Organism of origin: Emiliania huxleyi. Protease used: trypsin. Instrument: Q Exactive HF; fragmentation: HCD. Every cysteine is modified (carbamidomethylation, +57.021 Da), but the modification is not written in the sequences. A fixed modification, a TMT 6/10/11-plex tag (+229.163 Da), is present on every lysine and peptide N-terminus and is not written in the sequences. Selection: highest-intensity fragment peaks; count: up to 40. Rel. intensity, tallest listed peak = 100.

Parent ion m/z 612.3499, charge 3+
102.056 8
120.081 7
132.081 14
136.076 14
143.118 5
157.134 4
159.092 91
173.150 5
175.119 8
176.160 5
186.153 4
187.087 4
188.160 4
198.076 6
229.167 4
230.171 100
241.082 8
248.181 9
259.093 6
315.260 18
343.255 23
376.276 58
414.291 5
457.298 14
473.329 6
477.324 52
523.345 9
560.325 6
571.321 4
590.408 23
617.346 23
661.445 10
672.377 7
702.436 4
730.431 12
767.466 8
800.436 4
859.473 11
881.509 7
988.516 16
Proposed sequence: TTQGLEEWAITK
How sure: 99%
Also possible: n/a
PTMs: only the fixed ones | Mass error: +2.0 ppm | Share of listed intensity explained: 68% | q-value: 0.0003 | From protein: Thioredoxin domain-containing protein (EMIHUDRAFT_469085, R1EYQ5) | Position in protein: 277-288 | Taxon: Emiliania huxleyi | Residues whose order the peaks leave open: T1-Q3
Ions assigned:
376.276  y1 +K
477.324  y2 +T
590.408  y3 +I
661.445  y4 +A
560.325  b3 +TTQ
617.346  b4 +G
730.431  b5 +L
859.473  b6 +E
988.516  b7 +E
702.436  a5
241.082  EE-H2O internal
259.093  EE internal
102.056  immonium E
159.092  immonium W
230.171  whole tag